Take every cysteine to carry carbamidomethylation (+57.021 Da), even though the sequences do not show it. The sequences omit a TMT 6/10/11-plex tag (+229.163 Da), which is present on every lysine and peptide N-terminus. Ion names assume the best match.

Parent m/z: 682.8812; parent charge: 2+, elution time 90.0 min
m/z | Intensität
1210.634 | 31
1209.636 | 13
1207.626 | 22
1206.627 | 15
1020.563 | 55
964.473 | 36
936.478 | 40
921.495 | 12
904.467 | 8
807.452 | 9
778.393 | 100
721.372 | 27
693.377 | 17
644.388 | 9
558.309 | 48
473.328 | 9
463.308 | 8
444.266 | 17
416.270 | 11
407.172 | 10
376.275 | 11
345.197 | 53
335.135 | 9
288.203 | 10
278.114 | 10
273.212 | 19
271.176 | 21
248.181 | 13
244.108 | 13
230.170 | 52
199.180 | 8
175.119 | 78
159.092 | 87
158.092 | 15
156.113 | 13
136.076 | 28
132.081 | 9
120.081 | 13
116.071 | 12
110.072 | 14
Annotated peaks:
  778.39 b5
  159.09 imm W
  175.12 y1
  1020.56 y8
  345.20 b1
  230.17 intact tag
  558.31 b3
  936.48 a6
  964.47 b6
  136.08 imm Y
  721.37 b4
  271.18 y2-NH3
  693.38 a4
  444.27 b2
  158.09 y1-NH3
  244.11 int. GW
  921.50 y7
  416.27 a2
  278.11 int. NY
  288.20 y2
  407.17 int. YGW
  644.39 y5
  807.45 y6
  335.14 int. NYG
  904.47 y7-NH3
Potential peptides:
1. DVNYGWIIR (prob. 99%)
Molecular formula: C61[13C]4H98N15[15N]O16
Precursor mass error: +2.0 ppm
Bond coverage: 8 of 8
From protein: Cytochrome b (MT-CYB, P00156)
Location: 72-80
Taxon: Homo sapiens
Residues the ladder does not order: none

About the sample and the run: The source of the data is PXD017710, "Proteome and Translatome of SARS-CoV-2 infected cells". The biological source of the sample is Homo sapiens. Sample conditions: run type: fraction series; material: cells; fraction: 5. The proteins had been digested by trypsin. Data were collected with HCD fragmentation on Q Exactive HF.